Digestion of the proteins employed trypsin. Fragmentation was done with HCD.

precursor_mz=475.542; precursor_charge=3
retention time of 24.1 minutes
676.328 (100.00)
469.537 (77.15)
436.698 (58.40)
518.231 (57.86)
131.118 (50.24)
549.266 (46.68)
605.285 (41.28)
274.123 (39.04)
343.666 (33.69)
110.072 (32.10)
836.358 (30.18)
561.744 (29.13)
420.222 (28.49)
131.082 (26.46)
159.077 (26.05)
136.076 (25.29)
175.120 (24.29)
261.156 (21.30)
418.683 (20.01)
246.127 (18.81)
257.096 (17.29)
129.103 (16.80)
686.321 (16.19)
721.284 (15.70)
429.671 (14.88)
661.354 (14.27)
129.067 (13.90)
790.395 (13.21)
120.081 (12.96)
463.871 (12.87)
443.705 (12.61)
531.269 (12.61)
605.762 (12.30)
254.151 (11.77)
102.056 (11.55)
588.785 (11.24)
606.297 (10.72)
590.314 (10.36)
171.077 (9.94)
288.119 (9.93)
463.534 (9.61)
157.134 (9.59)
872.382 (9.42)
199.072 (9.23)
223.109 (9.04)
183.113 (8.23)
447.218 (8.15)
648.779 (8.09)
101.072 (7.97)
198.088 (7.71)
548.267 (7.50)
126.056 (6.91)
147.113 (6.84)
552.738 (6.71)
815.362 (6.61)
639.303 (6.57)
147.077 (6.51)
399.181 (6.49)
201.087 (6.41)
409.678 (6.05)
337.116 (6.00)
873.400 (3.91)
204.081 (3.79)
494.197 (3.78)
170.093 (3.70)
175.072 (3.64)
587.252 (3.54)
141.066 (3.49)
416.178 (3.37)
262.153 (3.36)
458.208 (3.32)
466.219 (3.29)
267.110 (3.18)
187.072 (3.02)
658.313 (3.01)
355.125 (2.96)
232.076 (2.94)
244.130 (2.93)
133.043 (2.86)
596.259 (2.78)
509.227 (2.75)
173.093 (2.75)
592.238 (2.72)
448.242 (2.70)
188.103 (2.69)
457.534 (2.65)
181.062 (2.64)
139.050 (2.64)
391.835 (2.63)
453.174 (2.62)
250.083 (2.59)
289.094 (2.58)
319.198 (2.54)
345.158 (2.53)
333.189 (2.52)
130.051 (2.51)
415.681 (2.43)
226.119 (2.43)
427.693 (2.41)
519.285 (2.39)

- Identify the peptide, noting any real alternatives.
  QSSSYGQ(+0.98)HESASR (0.99)

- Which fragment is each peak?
  a1 = 101.072, E immonium = 102.056, H immonium = 110.072, SA-CO internal = 131.082, Y immonium = 136.076, SA-H2O internal = 141.066, SS-CO internal = 147.077, SA internal = 159.077, SS internal = 175.072, y1 = 175.120, GQ(+0.98) internal = 187.072, a2 = 188.103, b2-H2O = 198.088, b2-NH3 = 199.072, y2 = 262.153, Q(+0.98)H internal = 267.110, ESA internal = 288.119, y3 = 333.189, y6(2+) = 343.666, y7-H2O(2+) = 399.181, y4 = 420.222, y8-H2O(2+) = 427.693, b8-H2O(2+) = 429.671, y8(2+) = 436.698, GQ(+0.98)HE internal = 453.174, precursor-H2O(3+) = 469.537, b9-H2O(2+) = 494.197, y9-H2O(2+) = 509.227, y9(2+) = 518.231, y5 = 549.266, y10-H2O(2+) = 552.738, y10(2+) = 561.744, b6-H2O = 592.238, y11-H2O(2+) = 596.259, y12(2+) = 648.779, y6 = 686.321, b7-H2O = 721.284, y7 = 815.362, y8 = 872.382

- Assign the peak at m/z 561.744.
  The peak at m/z 561.744 is y10(2+): the last 10 residues (SYGQHESASR), charge 2+.

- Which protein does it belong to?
  Hornerin (HRNR, Q86YZ3), residues 396 to 408.